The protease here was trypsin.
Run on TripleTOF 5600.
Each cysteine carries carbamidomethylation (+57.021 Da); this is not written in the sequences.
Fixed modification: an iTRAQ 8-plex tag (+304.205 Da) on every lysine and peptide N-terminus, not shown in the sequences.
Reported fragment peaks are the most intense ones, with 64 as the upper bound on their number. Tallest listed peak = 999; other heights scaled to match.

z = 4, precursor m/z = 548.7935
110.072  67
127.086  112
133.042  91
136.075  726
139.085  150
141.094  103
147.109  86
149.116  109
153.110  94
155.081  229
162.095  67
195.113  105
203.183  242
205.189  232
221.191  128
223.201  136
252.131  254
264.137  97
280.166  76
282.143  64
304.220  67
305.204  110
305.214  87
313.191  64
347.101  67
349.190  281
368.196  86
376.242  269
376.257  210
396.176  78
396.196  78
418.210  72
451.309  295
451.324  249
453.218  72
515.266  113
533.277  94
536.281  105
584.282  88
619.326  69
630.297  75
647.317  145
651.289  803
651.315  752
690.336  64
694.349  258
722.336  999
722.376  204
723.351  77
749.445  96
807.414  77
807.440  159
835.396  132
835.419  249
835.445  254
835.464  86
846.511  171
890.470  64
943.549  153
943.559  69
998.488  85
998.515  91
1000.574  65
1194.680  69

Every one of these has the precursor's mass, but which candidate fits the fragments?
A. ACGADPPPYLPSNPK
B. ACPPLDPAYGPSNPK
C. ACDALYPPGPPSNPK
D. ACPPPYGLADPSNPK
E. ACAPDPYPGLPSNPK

C, sequence ACDALYPPGPPSNPK. The matched b and y ions number 5 for A, 5 for B, 12 for C, 5 for D and 5 for E.

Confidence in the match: almost certain, 99%
Fragment assignments: 451.324 is y1; 749.445 is y4; 846.511 is y5; 943.549 is y6; 1000.574 is y7; 1194.680 is y9; 376.242 is b1; 536.281 is b2; 651.315 is b3; 722.336 is b4; 835.419 is b5; 998.488 is b6; 694.349 is a4; 264.137 is int. PPS-H2O; 282.143 is int. PPS; 347.101 is int. CDA; 349.190 is int. PPGP; 133.042 is imm. C(cam); 136.075 is imm. Y; 305.214 is intact tag